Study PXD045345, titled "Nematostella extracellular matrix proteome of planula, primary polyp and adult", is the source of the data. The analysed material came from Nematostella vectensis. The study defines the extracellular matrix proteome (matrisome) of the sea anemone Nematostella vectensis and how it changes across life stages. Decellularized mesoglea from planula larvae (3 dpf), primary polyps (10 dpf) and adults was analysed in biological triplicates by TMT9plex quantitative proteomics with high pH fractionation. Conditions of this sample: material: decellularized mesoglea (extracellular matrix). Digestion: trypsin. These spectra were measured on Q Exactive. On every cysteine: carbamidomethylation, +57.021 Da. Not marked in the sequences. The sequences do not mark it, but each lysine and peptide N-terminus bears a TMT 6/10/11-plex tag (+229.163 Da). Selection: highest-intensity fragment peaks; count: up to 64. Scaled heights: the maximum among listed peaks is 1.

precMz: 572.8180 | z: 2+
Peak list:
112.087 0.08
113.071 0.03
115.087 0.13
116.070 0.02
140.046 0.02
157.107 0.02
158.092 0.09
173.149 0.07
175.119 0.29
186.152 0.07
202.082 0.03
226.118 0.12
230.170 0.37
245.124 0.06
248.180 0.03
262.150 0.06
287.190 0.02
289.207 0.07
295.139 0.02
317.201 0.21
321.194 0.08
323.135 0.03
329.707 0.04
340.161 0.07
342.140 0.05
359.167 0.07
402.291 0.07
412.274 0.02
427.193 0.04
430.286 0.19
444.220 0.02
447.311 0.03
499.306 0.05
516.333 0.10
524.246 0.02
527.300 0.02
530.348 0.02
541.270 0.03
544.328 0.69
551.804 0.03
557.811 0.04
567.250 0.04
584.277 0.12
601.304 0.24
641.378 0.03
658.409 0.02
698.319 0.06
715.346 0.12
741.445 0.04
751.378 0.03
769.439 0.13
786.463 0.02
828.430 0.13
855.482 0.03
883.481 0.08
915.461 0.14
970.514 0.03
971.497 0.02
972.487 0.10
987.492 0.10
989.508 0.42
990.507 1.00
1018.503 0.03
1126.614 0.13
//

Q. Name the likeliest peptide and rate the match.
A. {"SLNPQNSR": "99%"}

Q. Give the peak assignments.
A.
ion	m/z
b3	544.328
intact tag	230.170
y1	175.119
y5	601.304
b1	317.201
b2	430.286
y7	828.430
b5	769.439
y6	715.346
int. PQ	226.118
y5-17	584.277
a3	516.333
y1-17	158.092
b6	883.481
imm. R-17	112.087
a2	402.291
y3-17	359.167
a1	289.207
int. NPQ	340.161
y2-17	245.124
y2	262.150
y6-17	698.319
a5	741.445
int. PQNS	427.193
int. NS	202.082
b7	970.514
b4	641.378
a6	855.482
b2-18	412.274
y1-18	157.107
b3-17	527.300